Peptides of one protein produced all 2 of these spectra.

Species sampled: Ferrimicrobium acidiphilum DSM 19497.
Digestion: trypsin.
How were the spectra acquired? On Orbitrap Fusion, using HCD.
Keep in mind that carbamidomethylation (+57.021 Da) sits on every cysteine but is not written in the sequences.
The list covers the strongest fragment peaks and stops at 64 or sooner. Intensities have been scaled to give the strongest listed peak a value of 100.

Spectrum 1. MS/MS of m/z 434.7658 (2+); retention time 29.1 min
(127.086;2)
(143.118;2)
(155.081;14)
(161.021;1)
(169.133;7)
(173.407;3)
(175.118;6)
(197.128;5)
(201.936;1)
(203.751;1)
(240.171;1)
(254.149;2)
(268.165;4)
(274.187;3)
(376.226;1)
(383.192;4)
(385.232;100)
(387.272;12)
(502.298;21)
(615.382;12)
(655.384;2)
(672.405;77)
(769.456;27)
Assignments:
- y1, 175.12
- y2, 274.19
- y3, 387.27
- y4, 502.30
- y5, 615.38
- y6, 672.41
- y7, 769.46
- y7++, 385.23
- b2, 197.13
- b3, 254.15
- y6-NH3, 655.38
- y7-H2O++, 376.23
- a2, 169.13
- int. PG-CO, 127.09
- int. PG, 155.08
- int. PGI, 268.17
- int. PGID, 383.19
Assignment: VPGIDLVR
Certainty: 99%

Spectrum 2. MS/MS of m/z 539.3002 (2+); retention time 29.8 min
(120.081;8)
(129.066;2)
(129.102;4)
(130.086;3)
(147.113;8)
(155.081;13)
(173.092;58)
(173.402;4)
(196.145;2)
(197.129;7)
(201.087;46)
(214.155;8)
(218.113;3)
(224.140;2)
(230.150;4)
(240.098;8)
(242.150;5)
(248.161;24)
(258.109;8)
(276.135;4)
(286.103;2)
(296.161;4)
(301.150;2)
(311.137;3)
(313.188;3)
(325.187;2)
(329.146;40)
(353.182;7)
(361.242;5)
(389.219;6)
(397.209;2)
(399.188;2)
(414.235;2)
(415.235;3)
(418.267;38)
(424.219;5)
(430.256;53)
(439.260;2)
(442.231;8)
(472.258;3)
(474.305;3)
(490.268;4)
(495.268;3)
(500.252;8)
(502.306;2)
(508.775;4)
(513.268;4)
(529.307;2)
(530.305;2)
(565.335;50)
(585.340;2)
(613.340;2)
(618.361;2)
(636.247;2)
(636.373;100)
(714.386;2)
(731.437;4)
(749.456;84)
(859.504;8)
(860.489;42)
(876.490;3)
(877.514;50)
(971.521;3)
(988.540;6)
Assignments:
- y1, 147.11
- y2, 248.16
- y3, 361.24
- y4, 418.27
- y5, 565.34
- y6, 636.37
- y7, 749.46
- y8, 877.51
- y8++, 439.26
- b2, 201.09
- b3, 329.15
- b4, 442.23
- b5, 513.27
- y1-H2O, 129.10
- y1-NH3, 130.09
- y2-H2O, 230.15
- y6-H2O, 618.36
- y8-H2O, 859.50
- y8-NH3, 860.49
- y8-H2O++, 430.26
- y9-H2O, 988.54
- y9-NH3++, 495.27
- b3-H2O, 311.14
- b4-H2O, 424.22
- a2, 173.09
- a3, 301.15
- a4, 414.24
- int. QL-CO, 214.16
- int. EQ-H2O, 240.10
- int. QL, 242.15
- int. EQ, 258.11
- int. AFG, 276.14
- int. QLA, 313.19
- int. LAFG, 389.22
- imm. F, 120.08
Assignment: AEQLAFGLTK
Certainty: 99%

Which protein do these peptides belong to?
Glutamate-1-semialdehyde 2,1-aminomutase (hemL, A0A0D8FXG7).

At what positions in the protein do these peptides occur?
VPGIDLVR (110-117), AEQLAFGLTK (327-336).

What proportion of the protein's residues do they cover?
Coverage by residue: 18 of 433 (4%).